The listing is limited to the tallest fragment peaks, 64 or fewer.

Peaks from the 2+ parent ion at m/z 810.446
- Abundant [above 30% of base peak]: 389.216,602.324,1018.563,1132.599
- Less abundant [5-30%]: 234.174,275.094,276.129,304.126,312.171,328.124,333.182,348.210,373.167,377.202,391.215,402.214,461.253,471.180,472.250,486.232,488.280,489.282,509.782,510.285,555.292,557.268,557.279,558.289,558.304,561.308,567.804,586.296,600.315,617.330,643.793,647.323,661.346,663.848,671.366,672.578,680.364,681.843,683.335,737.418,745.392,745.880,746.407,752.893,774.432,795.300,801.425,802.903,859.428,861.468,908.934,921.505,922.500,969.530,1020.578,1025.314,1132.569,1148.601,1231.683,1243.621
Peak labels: [(333.182, "y3"), (661.346, "y6"), (774.432, "y7"), (921.505, "y8"), (461.253, "y8^2+"), (1018.563, "y9"), (509.782, "y9^2+"), (1132.599, "y10"), (1231.683, "y11"), (680.364, "y12^2+"), (389.216, "b3"), (488.280, "b4"), (602.324, "b5"), (558.289, "y10-NH3^2+"), (671.366, "y12-H2O^2+"), (745.392, "y13-NH3^2+"), (801.425, "parent-H2O^2+"), (276.129, "internal FQ"), (472.250, "internal NPFL"), (922.500, "y8 isotope")]
Proposed sequence: IFQVNPFLTQVTGR (prob. 0.99)
PTMs: none
Intensity explained: 51%
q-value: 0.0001
Precursor neutral mass: 1618.877 Da
Residues the ladder does not order: I1-F2, T9-V11, T12-R14

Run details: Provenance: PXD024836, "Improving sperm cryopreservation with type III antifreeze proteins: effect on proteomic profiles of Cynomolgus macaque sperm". Sample conditions: organism: Macaca fascicularis; material: sperm. Proteins were subjected to digestion with trypsin. Measured on timsTOF Pro.